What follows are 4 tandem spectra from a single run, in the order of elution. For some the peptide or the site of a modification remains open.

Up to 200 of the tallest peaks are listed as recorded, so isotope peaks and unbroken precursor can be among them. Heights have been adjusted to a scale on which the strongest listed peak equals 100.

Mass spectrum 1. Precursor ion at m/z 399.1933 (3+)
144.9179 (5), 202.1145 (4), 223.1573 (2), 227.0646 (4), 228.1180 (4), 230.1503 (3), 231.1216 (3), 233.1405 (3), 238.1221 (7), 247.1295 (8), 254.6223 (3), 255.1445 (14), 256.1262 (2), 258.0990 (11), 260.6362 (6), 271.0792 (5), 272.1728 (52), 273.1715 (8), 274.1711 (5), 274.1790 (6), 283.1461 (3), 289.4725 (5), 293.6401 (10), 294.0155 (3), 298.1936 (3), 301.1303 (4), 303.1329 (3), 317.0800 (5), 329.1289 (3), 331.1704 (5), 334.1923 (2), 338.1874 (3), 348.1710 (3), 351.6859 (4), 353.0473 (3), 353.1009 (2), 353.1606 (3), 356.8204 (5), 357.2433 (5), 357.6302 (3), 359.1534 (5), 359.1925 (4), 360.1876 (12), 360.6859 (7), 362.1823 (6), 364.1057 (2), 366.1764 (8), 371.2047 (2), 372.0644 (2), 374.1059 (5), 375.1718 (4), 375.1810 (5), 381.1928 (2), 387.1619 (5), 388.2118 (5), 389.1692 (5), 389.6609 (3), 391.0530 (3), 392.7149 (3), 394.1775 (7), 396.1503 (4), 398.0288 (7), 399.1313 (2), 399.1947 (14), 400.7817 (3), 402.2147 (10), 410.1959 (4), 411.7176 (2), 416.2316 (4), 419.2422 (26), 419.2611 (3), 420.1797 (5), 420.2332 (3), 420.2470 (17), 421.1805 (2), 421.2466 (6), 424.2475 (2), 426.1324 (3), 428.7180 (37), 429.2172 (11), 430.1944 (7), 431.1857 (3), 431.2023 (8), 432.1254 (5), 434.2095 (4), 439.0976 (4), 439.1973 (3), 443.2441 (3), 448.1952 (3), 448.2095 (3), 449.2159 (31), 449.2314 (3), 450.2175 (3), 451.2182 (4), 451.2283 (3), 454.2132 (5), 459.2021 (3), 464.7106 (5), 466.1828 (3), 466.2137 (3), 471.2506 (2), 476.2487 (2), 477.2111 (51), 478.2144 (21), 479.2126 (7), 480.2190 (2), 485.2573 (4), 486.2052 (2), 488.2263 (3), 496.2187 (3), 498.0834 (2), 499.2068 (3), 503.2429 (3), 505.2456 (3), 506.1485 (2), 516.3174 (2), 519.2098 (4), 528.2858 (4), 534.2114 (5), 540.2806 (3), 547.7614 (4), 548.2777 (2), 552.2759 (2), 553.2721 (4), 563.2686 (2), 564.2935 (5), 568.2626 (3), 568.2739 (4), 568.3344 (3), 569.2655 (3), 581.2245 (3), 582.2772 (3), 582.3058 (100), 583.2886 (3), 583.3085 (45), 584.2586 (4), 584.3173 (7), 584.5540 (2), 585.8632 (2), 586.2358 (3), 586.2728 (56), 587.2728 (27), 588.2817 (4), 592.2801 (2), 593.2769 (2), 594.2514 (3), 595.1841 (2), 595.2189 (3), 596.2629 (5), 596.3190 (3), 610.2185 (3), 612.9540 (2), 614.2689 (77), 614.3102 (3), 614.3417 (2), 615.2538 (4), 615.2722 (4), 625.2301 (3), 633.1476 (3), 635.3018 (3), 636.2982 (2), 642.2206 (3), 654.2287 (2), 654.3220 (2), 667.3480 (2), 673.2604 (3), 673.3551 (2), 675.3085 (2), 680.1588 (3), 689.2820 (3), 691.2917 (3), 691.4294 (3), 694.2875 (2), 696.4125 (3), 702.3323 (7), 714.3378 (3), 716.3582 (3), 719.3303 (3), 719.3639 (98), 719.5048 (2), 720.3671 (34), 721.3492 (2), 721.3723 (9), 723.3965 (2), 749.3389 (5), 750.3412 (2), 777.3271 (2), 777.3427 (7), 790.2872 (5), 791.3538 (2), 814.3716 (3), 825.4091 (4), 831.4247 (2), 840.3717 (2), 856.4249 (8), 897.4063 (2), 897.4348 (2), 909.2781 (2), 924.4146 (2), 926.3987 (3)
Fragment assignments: y2 272.1728, y3 419.2422, y4 582.3058, y5 719.3639, y5^2 360.1876, y6 856.4249, y6^2 428.7180, y7^2 485.2573, y8^3 362.1823, b2 227.0646, b4 477.2111, b5 614.2689, b6 777.3427, b6^2 389.1692, b7 924.4146, y2-17 255.1445, y3-17 402.2147, y4-18 564.2935, y4-17^2 283.1461, y5-17 702.3323, b4-18 459.2021, b5-18 596.2629, a4 449.2159, a5 586.2728, a6 749.3389, precursor^3 399.1947, int(HY) 301.1303, int(DLH) 366.1764, int(LHH) 388.2118, y5^2 iso1 360.6859, y6^2 iso1 429.2172, a4 iso1 450.2175, b4 iso1 478.2144, y4 iso1 583.3085, y4 iso2 584.3173, a5 iso1 587.2728, a5 iso2 588.2817, y5 iso1 720.3671, y5 iso2 721.3723, a6 iso1 750.3412
Candidates, best first:
#1 (pyro)-EDLHHYFPR | 75%
#2 anything else | 25%

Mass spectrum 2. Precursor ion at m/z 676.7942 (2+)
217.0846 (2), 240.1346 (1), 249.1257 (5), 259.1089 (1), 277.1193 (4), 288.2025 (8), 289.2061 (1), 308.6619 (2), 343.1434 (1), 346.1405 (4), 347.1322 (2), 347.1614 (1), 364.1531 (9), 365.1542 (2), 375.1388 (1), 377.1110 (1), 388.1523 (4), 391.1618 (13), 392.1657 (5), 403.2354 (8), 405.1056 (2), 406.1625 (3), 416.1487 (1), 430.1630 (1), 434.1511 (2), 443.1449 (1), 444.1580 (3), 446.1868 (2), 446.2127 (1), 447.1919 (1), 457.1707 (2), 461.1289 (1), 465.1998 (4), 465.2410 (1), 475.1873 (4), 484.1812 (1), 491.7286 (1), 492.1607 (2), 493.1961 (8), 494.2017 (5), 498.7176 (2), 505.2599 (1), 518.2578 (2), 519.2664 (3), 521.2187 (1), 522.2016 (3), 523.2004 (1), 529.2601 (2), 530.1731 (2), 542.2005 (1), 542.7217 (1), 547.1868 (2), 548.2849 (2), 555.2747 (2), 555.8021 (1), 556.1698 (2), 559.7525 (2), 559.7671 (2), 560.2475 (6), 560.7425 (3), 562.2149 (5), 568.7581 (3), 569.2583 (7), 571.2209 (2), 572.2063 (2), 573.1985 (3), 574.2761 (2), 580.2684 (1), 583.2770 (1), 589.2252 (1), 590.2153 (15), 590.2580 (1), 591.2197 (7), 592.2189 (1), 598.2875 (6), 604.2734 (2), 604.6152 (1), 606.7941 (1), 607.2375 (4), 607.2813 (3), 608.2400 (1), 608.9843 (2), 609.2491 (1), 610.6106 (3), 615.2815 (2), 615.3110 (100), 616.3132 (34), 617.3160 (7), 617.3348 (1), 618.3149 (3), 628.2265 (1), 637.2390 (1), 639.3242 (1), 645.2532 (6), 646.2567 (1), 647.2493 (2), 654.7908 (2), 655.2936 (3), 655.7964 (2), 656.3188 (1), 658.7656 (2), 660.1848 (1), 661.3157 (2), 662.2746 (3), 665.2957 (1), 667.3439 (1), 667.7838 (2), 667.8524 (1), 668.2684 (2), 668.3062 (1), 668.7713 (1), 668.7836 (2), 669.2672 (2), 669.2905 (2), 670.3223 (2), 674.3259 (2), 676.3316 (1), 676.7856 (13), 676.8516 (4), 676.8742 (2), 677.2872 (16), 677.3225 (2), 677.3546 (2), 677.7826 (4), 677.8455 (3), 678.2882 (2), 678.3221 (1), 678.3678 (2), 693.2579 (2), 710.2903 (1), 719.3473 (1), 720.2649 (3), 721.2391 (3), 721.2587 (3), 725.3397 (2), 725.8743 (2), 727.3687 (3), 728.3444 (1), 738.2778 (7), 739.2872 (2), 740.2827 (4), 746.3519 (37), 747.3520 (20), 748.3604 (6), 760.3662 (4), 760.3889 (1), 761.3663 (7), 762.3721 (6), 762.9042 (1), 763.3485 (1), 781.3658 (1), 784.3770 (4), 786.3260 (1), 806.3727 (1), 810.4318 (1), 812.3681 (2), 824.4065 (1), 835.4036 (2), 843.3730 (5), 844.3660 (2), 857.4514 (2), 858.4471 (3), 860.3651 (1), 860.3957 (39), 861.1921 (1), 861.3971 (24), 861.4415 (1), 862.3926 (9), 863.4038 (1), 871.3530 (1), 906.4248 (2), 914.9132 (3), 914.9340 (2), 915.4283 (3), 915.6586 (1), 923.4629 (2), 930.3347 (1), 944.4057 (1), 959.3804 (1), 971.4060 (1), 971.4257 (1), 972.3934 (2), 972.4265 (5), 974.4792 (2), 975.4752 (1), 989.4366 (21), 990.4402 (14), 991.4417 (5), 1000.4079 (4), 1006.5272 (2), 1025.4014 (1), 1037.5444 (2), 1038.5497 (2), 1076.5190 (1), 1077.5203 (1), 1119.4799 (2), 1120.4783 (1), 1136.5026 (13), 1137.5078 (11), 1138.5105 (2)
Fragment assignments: y2 288.2025, y3 403.2354, y4 518.2578, y5 615.3110, y6 746.3519, y7 860.3957, y8 989.4366, y9 1136.5026, y9^2 568.7581, b2 217.0846, b3 364.1531, b4 493.1961, b5 607.2375, b6 738.2778, y5-17 598.2875, y6-18 728.3444, y7-17 843.3730, y8-18 971.4257, y9-17 1119.4799, y9-18^2 559.7525, y9-17^2 560.2475, b3-18 346.1405, b4-18 475.1873, b5-18 589.2252, b5-17 590.2153, b6-18 720.2649, b6-17 721.2587, a4 465.1998, precursor-18^2 667.7838, int(EF-28) 249.1257, int(EF-18) 259.1089, int(EF) 277.1193, int(NMP) 343.1434, int(EFE-18) 388.1523, int(FEN) 391.1618, int(EFE) 406.1625, int(FENM) 522.2016, y2 iso1 289.2061, b3 iso1 365.1542, int(FEN) iso1 392.1657, b4 iso1 494.2017, int(FENM) iso1 523.2004, b5-17 iso1 591.2197, b5-17 iso2 592.2189, b5 iso1 608.2400, y5 iso1 616.3132, y5 iso2 617.3160, y5 iso3 618.3149, b6 iso1 739.2872, y6 iso1 747.3520, y6 iso2 748.3604, y7 iso1 861.3971, y7 iso2 862.3926, y7 iso3 863.4038, y8 iso1 990.4402, y8 iso2 991.4417, y9-17 iso1 1120.4783, y9 iso1 1137.5078, y9 iso2 1138.5105
Candidates, best first:
#1 SEFENMPDDVR(me) | 55%
#2 SEFENMPDD(me)VR | 35%
#3 anything else | 10%

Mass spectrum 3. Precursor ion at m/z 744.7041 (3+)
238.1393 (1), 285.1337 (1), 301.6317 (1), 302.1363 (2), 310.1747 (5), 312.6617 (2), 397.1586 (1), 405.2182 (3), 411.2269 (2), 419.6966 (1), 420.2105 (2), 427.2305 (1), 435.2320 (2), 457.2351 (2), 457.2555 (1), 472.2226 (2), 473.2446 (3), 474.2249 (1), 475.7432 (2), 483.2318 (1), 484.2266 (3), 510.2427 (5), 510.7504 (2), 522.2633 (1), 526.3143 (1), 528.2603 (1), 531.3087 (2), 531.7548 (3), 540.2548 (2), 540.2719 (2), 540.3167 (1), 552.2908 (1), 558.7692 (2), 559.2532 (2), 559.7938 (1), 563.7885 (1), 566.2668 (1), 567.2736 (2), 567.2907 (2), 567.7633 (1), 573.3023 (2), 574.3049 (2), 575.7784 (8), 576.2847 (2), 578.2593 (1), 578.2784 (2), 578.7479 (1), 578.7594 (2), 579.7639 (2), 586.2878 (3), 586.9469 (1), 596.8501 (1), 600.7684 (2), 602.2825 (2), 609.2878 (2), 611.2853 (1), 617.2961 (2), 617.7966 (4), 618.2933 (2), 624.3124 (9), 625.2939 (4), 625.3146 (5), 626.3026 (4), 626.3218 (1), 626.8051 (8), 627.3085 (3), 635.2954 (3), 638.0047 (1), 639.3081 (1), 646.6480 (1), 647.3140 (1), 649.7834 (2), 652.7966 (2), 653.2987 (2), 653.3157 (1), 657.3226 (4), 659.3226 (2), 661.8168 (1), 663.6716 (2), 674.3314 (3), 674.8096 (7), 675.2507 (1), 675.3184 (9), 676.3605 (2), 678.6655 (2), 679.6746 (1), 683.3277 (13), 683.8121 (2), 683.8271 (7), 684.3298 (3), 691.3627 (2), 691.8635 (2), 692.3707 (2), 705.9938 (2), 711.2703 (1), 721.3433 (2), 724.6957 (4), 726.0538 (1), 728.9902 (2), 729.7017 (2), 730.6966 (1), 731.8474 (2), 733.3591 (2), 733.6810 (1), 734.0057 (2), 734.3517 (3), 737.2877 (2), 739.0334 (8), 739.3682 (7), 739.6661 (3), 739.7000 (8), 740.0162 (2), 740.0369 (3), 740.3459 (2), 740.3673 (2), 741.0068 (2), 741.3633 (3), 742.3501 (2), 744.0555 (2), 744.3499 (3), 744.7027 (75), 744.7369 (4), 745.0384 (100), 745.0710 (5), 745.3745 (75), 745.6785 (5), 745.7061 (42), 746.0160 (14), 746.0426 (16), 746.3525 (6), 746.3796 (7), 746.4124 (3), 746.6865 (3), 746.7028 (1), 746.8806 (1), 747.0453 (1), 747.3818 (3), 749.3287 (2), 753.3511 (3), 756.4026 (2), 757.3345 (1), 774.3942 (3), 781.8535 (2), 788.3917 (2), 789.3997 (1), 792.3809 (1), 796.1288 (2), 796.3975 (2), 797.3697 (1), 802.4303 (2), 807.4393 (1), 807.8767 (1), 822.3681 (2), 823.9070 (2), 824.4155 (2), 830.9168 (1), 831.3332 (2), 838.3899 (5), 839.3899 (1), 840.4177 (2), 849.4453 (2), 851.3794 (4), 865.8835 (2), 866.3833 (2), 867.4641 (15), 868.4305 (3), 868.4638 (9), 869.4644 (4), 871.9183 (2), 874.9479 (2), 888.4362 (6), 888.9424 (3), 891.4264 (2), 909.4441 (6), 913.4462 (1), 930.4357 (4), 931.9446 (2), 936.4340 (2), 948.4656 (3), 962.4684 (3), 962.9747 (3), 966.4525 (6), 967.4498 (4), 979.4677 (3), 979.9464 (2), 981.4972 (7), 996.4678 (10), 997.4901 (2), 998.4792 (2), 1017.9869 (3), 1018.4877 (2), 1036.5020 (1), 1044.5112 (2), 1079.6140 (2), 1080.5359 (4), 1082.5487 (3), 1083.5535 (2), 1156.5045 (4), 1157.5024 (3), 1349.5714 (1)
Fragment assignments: y2 310.1747, y4 586.2878, y5 657.3226, y7 867.4641, y8 981.4972, y9 1082.5487, y11^2 691.3627, b5 573.3023, b7 851.3794, b8 1036.5020, b9^2 575.7784, b11^2 683.3277, b12^2 731.8474, b13^2 788.3917, b14^2 823.9070, b15^2 888.4362, y4-17^2 285.1337, y5-18 639.3081, y7-18 849.4453, y14-18^2 871.9183, b8-17^2 510.2427, b9-17^2 567.2736, b10-18^2 617.2961, b10-17^2 617.7966, b11-18^2 674.3314, b11-17^2 674.8096, precursor-17^3 739.0334, precursor^3 744.7027, int(PIAE) 411.2269, int(YDK(cam)N) 578.2593, b9^2 iso1 576.2847, b10-17^2 iso1 618.2933, b11^2 iso1 683.8271, b11^2 iso2 684.3298, y11^2 iso1 691.8635, y11^2 iso2 692.3707, precursor-17^3 iso1 739.3682, precursor-17^3 iso2 739.7000, precursor-17^3 iso3 740.0369, precursor^3 iso1 745.0384, precursor^3 iso2 745.3745, precursor^3 iso3 745.7061, b14^2 iso1 824.4155, y7 iso1 868.4638, y7 iso2 869.4644, b15^2 iso1 888.9424, y9 iso1 1083.5535
Candidates, best first:
#1 SRLDTYDK(cam)NTNPIAEFYK | 70%
#2 anything else | 30%

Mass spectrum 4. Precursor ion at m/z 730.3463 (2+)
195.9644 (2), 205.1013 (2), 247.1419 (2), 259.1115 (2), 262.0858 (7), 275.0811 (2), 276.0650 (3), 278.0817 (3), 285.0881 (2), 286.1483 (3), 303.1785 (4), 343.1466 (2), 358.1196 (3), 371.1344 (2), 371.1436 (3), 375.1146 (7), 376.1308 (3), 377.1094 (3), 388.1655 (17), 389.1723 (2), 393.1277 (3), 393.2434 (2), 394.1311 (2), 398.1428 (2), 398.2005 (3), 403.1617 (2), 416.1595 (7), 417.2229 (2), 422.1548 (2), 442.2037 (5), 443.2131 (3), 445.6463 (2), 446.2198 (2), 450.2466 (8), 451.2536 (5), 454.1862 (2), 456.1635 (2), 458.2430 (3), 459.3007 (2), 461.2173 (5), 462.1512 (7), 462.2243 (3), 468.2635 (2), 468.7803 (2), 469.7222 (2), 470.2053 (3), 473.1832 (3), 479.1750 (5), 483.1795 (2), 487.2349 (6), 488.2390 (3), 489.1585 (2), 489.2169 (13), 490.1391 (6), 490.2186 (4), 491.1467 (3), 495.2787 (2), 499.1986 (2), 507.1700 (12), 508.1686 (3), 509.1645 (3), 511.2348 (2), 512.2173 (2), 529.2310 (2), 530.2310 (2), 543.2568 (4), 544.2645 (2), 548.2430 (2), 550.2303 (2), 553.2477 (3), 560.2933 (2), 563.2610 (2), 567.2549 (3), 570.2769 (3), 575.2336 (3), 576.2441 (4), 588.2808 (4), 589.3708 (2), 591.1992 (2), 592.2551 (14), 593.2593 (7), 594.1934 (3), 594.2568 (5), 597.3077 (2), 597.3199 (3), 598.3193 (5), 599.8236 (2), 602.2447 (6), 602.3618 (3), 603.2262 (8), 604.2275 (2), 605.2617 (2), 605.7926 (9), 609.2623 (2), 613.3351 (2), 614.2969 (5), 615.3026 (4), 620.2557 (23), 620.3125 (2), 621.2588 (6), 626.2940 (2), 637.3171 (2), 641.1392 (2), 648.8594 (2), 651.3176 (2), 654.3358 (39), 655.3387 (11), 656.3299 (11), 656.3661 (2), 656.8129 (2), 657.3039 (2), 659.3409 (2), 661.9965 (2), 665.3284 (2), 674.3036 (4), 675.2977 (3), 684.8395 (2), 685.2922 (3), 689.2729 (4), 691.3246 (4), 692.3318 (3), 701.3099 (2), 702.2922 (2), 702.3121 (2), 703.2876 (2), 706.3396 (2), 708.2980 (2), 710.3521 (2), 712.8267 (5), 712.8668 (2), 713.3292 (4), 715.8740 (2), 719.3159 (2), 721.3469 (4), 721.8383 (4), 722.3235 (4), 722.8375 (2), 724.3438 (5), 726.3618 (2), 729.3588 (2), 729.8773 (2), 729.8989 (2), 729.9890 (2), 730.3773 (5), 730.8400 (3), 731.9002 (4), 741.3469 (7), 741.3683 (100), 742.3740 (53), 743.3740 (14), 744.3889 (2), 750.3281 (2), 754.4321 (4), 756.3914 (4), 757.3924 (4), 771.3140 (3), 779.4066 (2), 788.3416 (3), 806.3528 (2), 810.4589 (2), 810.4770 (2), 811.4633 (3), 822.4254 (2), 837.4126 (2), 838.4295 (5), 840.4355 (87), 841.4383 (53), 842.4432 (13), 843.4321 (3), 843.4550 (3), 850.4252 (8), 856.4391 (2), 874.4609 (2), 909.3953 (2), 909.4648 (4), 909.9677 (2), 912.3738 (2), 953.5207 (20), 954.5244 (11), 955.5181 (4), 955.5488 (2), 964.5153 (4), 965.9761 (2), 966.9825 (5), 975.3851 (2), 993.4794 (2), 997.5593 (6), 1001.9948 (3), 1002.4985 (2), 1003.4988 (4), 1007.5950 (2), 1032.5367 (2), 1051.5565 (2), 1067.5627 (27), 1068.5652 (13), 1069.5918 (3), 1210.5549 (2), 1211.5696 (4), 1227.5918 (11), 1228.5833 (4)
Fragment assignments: y2 303.1785, y3 450.2466, y4 597.3199, y5 654.3358, y6 741.3683, y7 840.4355, y8 953.5207, y9 1067.5627, y10 1227.5918, y10^2 614.2969, b3 393.1277, b4 507.1700, b5 620.2557, b6 719.3159, b7 806.3528, y2-17 286.1483, y5-17 637.3171, y6-17 724.3438, y7-18 822.4254, y8-18^2 468.2635, y10-17 1210.5549, y10-17^2 605.7926, b3-18 375.1146, b4-18 489.1585, b4-17 490.1391, b5-18 602.2447, b5-17 603.2262, b6-18 701.3099, b6-17 702.2922, b7-18 788.3416, a2 205.1013, a4 479.1750, a5 592.2551, a6 691.3246, precursor-18^2 721.3469, precursor-17^2 721.8383, int(TC(cam)) 262.0858, int(C(cam)N) 275.0811, int(TC(cam)N-18) 358.1196, int(TC(cam)N) 376.1308, int(C(cam)NL) 388.1655, int(C(cam)NLV) 487.2349, int(C(cam)NL) iso1 389.1723, int(C(cam)NLV) iso1 488.2390, b4-17 iso1 491.1467, b4 iso1 508.1686, a5 iso1 593.2593, b5-17 iso1 604.2275, b5 iso1 621.2588, y5 iso1 655.3387, a6 iso1 692.3318, y6 iso1 742.3740, y6 iso2 743.3740, y7 iso1 841.4383, y7 iso2 842.4432, y8 iso1 954.5244, y9 iso1 1068.5652
Candidates, best first:
#1 MTC(cam)NLVSGFFQR | 99%
Modifications: carbamidomethylation on C3
Molecular formula: C63H98N18O18S2
Calculated mass: 1458.6748 Da

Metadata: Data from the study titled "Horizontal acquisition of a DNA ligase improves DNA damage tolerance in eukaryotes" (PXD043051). This one is from Adineta vaga. Recorded for this sample: material: whole animal soluble protein extract. Digestion was done with trypsin. Data were collected on timsTOF Pro.